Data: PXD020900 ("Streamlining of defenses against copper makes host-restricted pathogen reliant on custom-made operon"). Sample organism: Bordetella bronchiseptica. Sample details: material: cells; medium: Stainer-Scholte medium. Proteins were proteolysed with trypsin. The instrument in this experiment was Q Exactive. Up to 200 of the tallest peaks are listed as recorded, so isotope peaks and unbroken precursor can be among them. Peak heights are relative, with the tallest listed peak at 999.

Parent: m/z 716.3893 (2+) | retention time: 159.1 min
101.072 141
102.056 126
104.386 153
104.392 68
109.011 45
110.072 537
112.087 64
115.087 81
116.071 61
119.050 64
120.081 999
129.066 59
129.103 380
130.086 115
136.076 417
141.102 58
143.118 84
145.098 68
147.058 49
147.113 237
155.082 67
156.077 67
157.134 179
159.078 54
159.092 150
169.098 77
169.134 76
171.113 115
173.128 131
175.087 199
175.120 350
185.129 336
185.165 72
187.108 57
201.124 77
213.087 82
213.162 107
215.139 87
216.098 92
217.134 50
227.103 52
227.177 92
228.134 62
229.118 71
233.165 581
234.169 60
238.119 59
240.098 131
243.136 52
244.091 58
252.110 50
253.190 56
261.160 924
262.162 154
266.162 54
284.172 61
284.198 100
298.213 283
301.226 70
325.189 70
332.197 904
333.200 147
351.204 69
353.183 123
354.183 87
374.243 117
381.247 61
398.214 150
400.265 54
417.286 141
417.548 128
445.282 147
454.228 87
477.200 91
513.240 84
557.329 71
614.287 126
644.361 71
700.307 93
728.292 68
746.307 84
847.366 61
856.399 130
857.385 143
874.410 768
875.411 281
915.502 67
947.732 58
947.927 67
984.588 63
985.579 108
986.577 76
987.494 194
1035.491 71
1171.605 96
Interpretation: FLALLPYTDNHK
Estimated probability: 90%
Formula: C68H102N16O18
Monoisotopic mass: 1430.7558 Da
Error: +5.8 ppm
Bonds covered: 9 of 11
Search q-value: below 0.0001
Protein's organism: Bordetella bronchiseptica
Neutral mass: 1430.764 Da
Explained peaks:
* 110.072 = imm. H
* 120.081 = imm. F
* 129.103 = y1-H2O+
* 130.086 = y1-NH3+
* 136.076 = imm. Y
* 147.113 = y1+
* 157.134 = internal LA-CO
* 185.129 = internal LA
* 227.177 = internal LL
* 233.165 = a2+
* 234.169 = a2+ M+1
* 252.110 = internal NH
* 261.160 = b2+
* 262.162 = b2+ M+1
* 266.162 = y2-H2O+
* 284.172 = y2+
* 298.213 = internal LAL
* 332.197 = b3+
* 333.200 = b3+ M+1
* 398.214 = y3+
* 417.286 = a4+
* 445.282 = b4+
* 477.200 = internal PYTD
* 513.240 = y4+
* 614.287 = y5+
* 856.399 = y7-H2O+
* 857.385 = y7-NH3+
* 874.410 = y7+
* 875.411 = y7+ M+1
* 987.494 = y8+
* 1171.605 = y10+